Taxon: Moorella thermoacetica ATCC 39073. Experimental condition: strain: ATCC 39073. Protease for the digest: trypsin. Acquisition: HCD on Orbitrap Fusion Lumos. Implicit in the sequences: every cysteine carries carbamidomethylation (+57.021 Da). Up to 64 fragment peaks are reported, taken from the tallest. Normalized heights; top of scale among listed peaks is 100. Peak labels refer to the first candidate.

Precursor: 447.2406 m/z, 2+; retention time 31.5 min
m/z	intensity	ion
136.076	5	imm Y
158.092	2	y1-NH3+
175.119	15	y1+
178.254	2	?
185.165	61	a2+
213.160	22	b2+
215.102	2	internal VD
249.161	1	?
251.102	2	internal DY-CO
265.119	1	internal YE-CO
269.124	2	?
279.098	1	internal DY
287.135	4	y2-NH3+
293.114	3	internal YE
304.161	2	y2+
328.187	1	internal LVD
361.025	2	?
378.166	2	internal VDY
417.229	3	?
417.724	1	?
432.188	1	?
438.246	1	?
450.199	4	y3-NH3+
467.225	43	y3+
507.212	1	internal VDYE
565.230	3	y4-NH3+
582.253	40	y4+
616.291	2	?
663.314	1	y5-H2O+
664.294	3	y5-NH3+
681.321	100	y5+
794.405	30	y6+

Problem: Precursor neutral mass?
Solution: Neutral mass: 892.467 Da; formula: (m/z − 1.00728) × 2.

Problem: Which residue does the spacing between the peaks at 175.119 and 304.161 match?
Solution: Peak-to-peak difference 129.042; matches glutamate (E), residue mass 129.043.

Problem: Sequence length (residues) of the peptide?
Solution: Peptide length = 7 residues.

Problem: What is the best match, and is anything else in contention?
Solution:
1) VLVDYER, 0.99

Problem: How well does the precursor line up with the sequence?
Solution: The expected m/z is 447.2400, making the error +1.4 ppm.

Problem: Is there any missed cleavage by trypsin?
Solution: No missed sites.